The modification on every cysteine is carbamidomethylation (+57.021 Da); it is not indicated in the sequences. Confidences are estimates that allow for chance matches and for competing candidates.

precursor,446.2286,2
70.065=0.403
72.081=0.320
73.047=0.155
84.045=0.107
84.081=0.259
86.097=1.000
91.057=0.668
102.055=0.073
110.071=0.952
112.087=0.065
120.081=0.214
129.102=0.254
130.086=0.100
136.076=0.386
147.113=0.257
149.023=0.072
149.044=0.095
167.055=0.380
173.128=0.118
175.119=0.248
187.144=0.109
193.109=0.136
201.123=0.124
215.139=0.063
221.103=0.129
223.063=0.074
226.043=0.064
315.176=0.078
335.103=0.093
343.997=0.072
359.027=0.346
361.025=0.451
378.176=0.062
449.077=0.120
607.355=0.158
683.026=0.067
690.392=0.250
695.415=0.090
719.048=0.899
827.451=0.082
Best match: HM[Oxidation]LVYGR
Probability correct: 0.90
Chemical formula: C39H62N12O10S | Calculated mass: 890.4433 Da | Mass error: -0.7 ppm | Matched intensity: 37% | Source protein: Mitochondrial-processing peptidase subunit beta (A0A3Q0KC72) | Organism: Schistosoma mansoni
Annotated peaks:
70.065=0.403 (?)
72.081=0.320 (Imm-V)
73.047=0.155 (?)
84.045=0.107 (?)
84.081=0.259 (?)
86.097=1.000 (Imm-L/I)
91.057=0.668 (?)
102.055=0.073 (?)
110.071=0.952 (Imm-H)
112.087=0.065 (Imm-R-NH3)
120.081=0.214 (?)
129.102=0.254 (?)
130.086=0.100 (?)
136.076=0.386 (Imm-Y)
147.113=0.257 (?)
149.023=0.072 (?)
149.044=0.095 (?)
167.055=0.380 (?)
173.128=0.118 (?)
175.119=0.248 (y1)
187.144=0.109 (?)
193.109=0.136 (?)
201.123=0.124 (?)
215.139=0.063 (?)
221.103=0.129 (b2-CH4SO)
223.063=0.074 (?)
226.043=0.064 (?)
315.176=0.078 (?)
335.103=0.093 (?)
343.997=0.072 (?)
359.027=0.346 (?)
361.025=0.451 (?)
378.176=0.062 (y3-NH3)
449.077=0.120 (?)
607.355=0.158 (y5)
683.026=0.067 (?)
690.392=0.250 (y6-CH4SO)
695.415=0.090 (?)
719.048=0.899 (?)
827.451=0.082 (?)

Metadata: The analysed material came from Schistosoma mansoni. Recorded for this sample: material: male posterior third (back end); time: adult, 45 days after mouse infection; sex: male. The protease here was trypsin.